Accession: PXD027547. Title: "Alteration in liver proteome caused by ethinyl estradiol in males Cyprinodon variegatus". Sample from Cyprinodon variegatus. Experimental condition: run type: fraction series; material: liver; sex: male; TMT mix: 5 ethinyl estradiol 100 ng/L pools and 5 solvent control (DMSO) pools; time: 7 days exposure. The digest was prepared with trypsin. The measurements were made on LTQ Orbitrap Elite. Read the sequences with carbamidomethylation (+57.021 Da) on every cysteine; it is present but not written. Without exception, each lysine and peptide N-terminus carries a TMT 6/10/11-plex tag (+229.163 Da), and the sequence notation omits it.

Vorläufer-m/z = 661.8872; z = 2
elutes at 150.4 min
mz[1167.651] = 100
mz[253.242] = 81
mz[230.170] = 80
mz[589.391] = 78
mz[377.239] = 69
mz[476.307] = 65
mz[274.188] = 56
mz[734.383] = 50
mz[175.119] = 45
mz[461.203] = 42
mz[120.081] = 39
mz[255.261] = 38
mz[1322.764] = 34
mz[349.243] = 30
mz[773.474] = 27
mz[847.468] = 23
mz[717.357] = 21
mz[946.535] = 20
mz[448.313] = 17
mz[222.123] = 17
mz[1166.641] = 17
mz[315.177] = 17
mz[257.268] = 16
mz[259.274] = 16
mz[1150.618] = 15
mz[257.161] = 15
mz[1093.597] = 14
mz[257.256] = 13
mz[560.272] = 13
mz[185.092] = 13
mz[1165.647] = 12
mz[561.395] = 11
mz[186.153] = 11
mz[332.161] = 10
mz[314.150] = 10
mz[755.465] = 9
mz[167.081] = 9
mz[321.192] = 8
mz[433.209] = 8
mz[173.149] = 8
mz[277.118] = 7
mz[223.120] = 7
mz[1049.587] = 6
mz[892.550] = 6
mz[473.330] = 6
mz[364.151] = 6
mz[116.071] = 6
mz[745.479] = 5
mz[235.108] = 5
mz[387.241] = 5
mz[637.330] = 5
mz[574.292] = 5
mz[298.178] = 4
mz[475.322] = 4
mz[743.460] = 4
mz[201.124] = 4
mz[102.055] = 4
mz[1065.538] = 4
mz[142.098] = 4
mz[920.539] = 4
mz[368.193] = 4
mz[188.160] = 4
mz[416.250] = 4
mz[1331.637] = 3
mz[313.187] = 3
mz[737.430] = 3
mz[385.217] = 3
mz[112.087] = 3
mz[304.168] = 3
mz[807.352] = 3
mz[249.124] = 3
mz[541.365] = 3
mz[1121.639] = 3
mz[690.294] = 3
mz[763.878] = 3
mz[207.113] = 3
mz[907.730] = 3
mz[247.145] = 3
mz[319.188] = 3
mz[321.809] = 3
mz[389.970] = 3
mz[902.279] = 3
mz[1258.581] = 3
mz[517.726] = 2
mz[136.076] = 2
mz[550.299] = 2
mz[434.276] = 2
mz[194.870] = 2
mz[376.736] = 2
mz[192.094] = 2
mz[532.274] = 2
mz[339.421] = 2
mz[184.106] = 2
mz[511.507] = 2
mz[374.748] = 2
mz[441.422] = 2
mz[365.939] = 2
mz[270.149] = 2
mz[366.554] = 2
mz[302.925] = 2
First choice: FVLPSFEVR
Confidence in the match: very strong, 99%
Modifications: only the fixed ones | Elemental formula: C61[13C]4H100N13[15N]O15 | Backbone bonds with an ion: 8 of 8 | Order taken from the database: none
Ions assigned: intact tag at 230.170; b3 at 589.391; b1 at 377.239; b2 at 476.307; y2 at 274.188; y6 at 734.383; y1 at 175.119; internal PSFE at 461.203; Imm-F at 120.081; parent at 1322.764; a1 at 349.243; b5 at 773.474; y7 at 847.468; y6-NH3 at 717.357; y8 at 946.535; a2 at 448.313; y2-NH3 at 257.161; internal PSFEV at 560.272; internal PS at 185.092; a3 at 561.395; internal PSF at 332.161; internal PSF-H2O at 314.150; b5-H2O at 755.465; internal PS-H2O at 167.081; internal FE at 277.118; b7 at 1049.587; a6 at 892.550; internal SFE at 364.151; a5 at 745.479; internal SF at 235.108; y5 at 637.330; internal LPS at 298.178; Imm-E at 102.055; b6 at 920.539; y3-H2O at 385.217; Imm-R-NH3 at 112.087; internal FE-CO at 249.124; internal SF-CO at 207.113; y4 at 550.299